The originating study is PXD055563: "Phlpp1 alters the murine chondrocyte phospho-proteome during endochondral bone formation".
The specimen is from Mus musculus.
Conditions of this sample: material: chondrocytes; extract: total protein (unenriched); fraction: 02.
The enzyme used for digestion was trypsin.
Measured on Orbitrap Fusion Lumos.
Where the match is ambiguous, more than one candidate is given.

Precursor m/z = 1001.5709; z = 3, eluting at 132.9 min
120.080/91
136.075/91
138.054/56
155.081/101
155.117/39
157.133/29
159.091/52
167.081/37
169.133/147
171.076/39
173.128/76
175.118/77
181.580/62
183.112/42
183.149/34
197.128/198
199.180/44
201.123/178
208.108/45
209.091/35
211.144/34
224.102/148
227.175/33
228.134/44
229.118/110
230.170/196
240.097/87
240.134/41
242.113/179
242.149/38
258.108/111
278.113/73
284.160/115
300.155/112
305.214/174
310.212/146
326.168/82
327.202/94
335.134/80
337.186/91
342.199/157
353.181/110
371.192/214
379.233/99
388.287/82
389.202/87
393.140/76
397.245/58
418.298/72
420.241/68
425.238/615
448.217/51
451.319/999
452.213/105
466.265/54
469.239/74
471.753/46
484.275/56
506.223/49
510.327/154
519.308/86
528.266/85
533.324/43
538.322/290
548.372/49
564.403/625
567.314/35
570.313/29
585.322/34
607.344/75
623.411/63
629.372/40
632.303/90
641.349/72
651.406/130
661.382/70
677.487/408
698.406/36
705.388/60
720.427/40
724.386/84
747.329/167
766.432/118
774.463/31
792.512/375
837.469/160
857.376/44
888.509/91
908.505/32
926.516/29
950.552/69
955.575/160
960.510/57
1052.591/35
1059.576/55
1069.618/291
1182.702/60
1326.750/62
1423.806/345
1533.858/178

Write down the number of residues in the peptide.
The peptide is 25 residues long.

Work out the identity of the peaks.
y1 +K[TMTpro] (451.319), y2 +L (564.403), y3 +L (677.487), y4 +D (792.512), y5 +Y (955.575), y6 +N (1069.618), y7 +I (1182.702), y9 +GS (1326.750), y10 +P (1423.806), b2 +IS (201.123), b4 +TS (389.202), b7 +LPV (698.406), b9 +LD (926.516), y6-17 (1052.591), y11-18 (1533.858), b2-18 (183.112), b3-18 (284.160), b4-18 (371.192), b5-18 (484.275), b9-18 (908.505), a2 (173.128), internal-PGS-18 (224.102), internal-PGS (242.113), internal-IDA (300.155), internal-LPV (310.212), internal-LDL (342.199), internal-NYD (393.140), internal-SLPV (397.245), internal-PVLD (425.238), internal-PGSIN (469.239), internal-INYD (506.223), internal-PVLDL (538.322), internal-PGSINY (632.303), internal-PVLDLI (651.406), Imm-Y (136.075), whole tag (305.214)

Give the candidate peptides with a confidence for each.
- ISTSLPVLDLIDAIQPGSINYDLLK[TMTpro], very high

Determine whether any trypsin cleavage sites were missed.
Zero missed sites.

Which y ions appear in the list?
y1, y2, y3, y4, y5, y6, y7, y9 and y10.